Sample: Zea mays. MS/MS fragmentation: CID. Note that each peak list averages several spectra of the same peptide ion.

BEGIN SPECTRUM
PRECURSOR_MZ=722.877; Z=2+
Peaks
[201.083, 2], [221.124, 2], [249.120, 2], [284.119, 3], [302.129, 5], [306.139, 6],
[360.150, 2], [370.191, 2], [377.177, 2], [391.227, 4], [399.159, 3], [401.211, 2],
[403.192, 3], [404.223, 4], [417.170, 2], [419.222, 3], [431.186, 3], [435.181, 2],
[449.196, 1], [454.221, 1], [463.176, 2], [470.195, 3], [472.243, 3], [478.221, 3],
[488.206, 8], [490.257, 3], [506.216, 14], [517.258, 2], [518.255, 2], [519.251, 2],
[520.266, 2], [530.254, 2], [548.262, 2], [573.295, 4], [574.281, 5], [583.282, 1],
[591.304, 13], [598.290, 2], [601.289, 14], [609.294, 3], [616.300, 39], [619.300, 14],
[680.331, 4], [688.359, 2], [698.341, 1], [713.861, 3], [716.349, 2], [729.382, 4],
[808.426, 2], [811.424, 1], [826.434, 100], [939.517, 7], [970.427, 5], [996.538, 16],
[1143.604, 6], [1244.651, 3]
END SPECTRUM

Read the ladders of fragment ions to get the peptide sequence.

The precursor appears at m/z 722.877 with charge 2+; its neutral mass is 1443.739 Da.

y fragments, read from the C-terminus, starting with one water and one proton (19.018):
y(n) 404.223: +385.205 = an unread stretch
y(n) 519.251: +115.028 = D
y(n) 616.300: +97.049 = P
y(n) 729.382: +113.082 = L/I
y(n) 826.434: +97.052 = P
y(n) 939.517: +113.083 = L/I
y(n) 996.538: +57.021 = G
y(n) 1143.604: +147.066 = F
y(n) 1244.651: +101.047 = T
Last y -> MH+ (whole peptide): 200.10 = maybe A + E; order not shown

b series, read from the N-terminus, beginning at a proton (1.007):
b2 201.083: +200.076 = maybe A + E, or C + P; order not shown
b3 302.129: +101.046 = T
b4 449.196: +147.067 = F
b5 506.216: +57.020 = G
b6 619.300: +113.084 = L/I
b7 716.349: +97.049 = P

The steps fix [200.076 Da]TFGLPLPD[385.205 Da], where a mass stands for residues that they leave open. Mass does not tell L from I, so L stands for either.

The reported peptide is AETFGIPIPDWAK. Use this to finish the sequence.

The gap of 200.076 is AE, calculated 200.080.
The gap of 385.205 is WAK, calculated 385.211.
Total: 1443.740 Da calculated, 1443.739 Da from the precursor.

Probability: 99%
Ions assigned:
  826.434 y7+
  616.300 y5+
  996.538 y9+
  601.289 b6-H2O+
  506.216 b5+
  619.300 b6+
  591.304 a6+
  488.206 b5-H2O+
  939.517 y8+
  306.139 internal TFG
  1143.604 y10+
  302.129 b3+
  404.223 y3+
  729.382 y6+
  680.331 internal PIPDWA
  431.186 b4-H2O+
  284.119 b3-H2O+
  470.195 internal PDWA
  478.221 a5+
  419.222 internal TFGI
  609.294 internal PIPDW
  490.257 y9-NH3++
  1244.651 y11+
  399.159 internal PDW
  713.861 parent-H2O++
  435.181 internal ETFG
  519.251 y4+
  201.083 b2+
  716.349 b7+
  808.426 y7-H2O+
  249.120 internal TF
  221.124 internal TF-CO
  598.290 y5-H2O+
  688.359 a7+
  449.196 b4+
  698.341 b7-H2O+
  811.424 b8-H2O+